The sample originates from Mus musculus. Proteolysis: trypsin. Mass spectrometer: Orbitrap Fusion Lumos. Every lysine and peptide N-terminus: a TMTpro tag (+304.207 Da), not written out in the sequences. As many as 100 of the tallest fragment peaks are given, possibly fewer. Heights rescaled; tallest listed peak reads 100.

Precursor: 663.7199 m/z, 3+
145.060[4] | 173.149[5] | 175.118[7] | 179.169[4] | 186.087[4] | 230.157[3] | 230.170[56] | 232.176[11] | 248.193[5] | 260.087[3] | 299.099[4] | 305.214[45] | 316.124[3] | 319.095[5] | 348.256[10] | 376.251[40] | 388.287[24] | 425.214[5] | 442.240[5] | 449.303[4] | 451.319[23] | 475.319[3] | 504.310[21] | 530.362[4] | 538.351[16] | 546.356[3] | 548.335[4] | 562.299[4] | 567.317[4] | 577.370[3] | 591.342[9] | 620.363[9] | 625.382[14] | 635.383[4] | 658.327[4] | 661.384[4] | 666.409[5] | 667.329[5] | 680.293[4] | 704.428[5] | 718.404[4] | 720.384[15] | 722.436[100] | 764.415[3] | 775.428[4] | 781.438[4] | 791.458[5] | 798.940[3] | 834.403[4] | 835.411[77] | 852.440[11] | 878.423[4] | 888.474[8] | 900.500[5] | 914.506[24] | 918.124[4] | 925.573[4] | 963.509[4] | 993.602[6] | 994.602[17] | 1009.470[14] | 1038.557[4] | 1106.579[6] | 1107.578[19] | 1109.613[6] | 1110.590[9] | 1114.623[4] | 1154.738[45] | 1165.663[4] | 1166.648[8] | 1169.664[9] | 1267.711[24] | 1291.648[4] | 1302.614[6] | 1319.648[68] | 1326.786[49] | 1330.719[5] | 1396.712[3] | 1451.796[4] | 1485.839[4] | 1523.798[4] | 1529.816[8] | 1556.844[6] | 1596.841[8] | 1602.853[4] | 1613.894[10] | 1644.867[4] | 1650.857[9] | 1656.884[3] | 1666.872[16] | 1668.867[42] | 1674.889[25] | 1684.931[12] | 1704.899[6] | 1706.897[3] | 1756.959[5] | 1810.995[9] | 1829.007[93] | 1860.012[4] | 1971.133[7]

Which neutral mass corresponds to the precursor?
(m/z − 1.00728) × 3 = 1988.138 Da.

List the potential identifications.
{"AQSEDKPSSK": 0.99}

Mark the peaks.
{"intact tag": 305.214, "a1": 348.256, "b1": 376.251, "y1": 451.319, "b2": 504.310, "y2": 538.351, "b3": 591.342, "y3": 625.382, "y6++": 635.383, "y4-H2O": 704.428, "b4": 720.384, "y4": 722.436, "internal SEDK": 764.415, "y9-NH3++": 798.940, "b5": 835.411, "y5": 1154.738, "b6": 1267.711, "b8": 1451.796, "y8": 1485.839, "y9": 1613.894}

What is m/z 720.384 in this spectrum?
m/z 720.384 is assigned as b4, that is, the first 4 residues (AQSE), charge 1+.

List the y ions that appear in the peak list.
y1, y2, y3, y4, y5, y6, y8 and y9.

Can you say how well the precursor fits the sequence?
Theory gives m/z 663.7193; the error is then +0.9 ppm.